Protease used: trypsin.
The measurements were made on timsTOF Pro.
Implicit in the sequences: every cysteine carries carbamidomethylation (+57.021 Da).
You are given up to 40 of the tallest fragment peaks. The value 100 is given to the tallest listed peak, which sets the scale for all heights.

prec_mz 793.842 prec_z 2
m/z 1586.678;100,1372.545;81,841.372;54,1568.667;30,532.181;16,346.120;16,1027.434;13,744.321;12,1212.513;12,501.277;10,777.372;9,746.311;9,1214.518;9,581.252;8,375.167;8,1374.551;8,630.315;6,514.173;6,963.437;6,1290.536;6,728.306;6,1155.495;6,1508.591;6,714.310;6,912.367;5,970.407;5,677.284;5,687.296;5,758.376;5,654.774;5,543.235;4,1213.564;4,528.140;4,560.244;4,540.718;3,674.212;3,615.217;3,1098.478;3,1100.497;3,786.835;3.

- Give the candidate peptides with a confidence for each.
  TICGGAGEPYGEM[+15.9949]TK [confident]

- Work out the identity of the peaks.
  375.17 b3
560.24 b6
581.25 y5
728.31 b8-H2O
744.32 y6
746.31 b8
777.37 y7-CH4SO
841.37 y7
963.44 y9-CH4SO
970.41 y8
1027.43 y9
1098.48 y10
1155.50 y11
1212.51 y12
1372.55 y13
1586.68 p

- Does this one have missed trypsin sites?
  There are none.

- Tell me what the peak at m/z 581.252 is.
  The ion y5 accounts for m/z 581.252: the last 5 residues (GEMTK), charge 1+.

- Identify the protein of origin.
  Ribonuclease A-domain domain-containing protein (A0A8D0AL23, Sander lucioperca), residues 64 to 78.